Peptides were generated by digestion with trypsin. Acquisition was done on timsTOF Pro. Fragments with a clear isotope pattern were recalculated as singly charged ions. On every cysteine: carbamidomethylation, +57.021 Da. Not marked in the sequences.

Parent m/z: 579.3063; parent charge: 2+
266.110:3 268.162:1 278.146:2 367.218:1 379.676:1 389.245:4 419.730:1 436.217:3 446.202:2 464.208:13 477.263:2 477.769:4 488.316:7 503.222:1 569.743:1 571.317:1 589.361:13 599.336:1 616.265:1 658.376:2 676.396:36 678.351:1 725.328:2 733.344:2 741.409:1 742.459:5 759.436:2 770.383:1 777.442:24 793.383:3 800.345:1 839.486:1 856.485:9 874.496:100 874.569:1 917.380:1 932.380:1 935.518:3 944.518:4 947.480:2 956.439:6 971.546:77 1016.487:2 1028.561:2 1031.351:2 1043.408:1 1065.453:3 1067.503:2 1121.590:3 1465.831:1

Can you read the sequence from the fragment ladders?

Precursor: m/z 579.3063; charge: 2+; neutral mass: 1156.598 Da.

Reading from the C-terminal end, the y series starts at water plus a proton (19.018):
y? 389.245: +370.227 = a gap (residues unknown)
y? 488.316: +99.071 = V
y? 589.361: +101.045 = T
y? 676.396: +87.035 = S
y? 777.442: +101.046 = T
y? 874.496: +97.054 = P
y? 971.546: +97.050 = P
y? 1028.561: +57.015 = G
Mass difference, last y ion to MH+: 129.04 = E

From these steps alone: EGPPTSTV[370.227].

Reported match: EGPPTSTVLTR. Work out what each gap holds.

370.227 = LTR (calculated 370.233)
Calculated mass 1156.609 Da; observed 1156.598 Da.

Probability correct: 99%
Assignments: b3-H2O (266.110) | y3 (389.245) | b5-H2O (464.208) | y9-H2O(2+) (477.263) | y9-NH3(2+) (477.769) | y4 (488.316) | y5 (589.361) | internal-PTSTVL (599.336) | y6-H2O (658.376) | y6 (676.396) | y7-H2O (759.436) | y7 (777.442) | y8-H2O (856.485) | y8 (874.496) | y9 (971.546) | y10 (1028.561)